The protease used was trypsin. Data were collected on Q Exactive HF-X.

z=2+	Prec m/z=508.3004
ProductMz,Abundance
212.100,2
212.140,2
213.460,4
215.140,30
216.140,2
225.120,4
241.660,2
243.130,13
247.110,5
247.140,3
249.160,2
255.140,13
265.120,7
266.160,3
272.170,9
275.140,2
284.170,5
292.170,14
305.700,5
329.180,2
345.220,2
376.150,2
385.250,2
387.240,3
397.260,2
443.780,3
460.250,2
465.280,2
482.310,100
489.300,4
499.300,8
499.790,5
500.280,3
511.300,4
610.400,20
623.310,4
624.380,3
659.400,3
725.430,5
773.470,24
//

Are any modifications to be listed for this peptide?
No.

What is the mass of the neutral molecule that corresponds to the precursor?
That works out to 1014.586 Da: (m/z − 1.00728) × 2.

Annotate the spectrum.
272.17,y2 +PR
385.25,y3 +L
482.31,y4 +P
241.66,y4++
610.40,y5 +K
305.70,y5++
773.47,y6 +Y
387.24,y6++
443.78,y7++ +L
243.13,b2 +EL
465.28,y4-NH3
225.12,b2-H2O
215.14,a2
499.30,p-H2O++
499.79,p-NH3++

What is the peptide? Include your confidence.
ELYKPLPR, probability 99%

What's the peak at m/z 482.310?
mz=482.310; ion=y4; description=the last 4 residues (PLPR), charge 1+

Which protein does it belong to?
Peroxisomal multifunctional enzyme type 2 (Hsd17b4, P97852), residues 411 to 418.